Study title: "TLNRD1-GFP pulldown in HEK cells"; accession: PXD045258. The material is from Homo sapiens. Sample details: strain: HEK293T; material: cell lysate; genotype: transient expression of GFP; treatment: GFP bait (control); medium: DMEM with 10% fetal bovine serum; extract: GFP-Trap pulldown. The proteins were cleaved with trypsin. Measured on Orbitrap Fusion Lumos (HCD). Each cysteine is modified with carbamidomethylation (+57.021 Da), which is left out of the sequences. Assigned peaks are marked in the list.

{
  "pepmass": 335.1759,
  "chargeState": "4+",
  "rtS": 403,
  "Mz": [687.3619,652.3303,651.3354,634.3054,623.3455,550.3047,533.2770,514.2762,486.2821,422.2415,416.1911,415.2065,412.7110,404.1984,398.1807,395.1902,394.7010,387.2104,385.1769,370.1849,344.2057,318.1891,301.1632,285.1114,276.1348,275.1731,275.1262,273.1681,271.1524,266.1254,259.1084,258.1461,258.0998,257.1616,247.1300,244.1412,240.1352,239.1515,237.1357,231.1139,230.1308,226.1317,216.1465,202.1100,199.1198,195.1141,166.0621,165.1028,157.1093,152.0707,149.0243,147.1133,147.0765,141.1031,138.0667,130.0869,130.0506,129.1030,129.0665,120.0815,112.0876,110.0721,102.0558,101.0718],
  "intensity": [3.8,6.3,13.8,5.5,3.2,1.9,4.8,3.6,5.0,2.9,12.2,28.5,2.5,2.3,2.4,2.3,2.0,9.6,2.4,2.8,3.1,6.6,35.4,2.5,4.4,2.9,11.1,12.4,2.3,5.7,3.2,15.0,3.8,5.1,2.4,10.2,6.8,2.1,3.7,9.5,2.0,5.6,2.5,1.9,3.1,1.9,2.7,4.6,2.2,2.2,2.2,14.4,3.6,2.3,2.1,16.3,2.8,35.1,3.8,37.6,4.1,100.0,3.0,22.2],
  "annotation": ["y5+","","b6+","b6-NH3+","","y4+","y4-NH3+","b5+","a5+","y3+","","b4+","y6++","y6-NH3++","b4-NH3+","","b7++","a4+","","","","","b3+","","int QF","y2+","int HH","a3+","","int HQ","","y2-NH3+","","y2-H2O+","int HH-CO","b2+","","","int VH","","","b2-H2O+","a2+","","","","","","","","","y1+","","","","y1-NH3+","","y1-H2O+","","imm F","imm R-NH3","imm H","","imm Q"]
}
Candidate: RSGNVHHQFQK
Probability: 0.99
Lower-ranked matches: n/a
Elemental formula: C57H88N22O16
Calculated monoisotopic mass: 1336.6749 Da
Error: -0.3 ppm
Share of listed intensity explained: 80%
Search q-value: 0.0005
Measured neutral mass: 1336.674 Da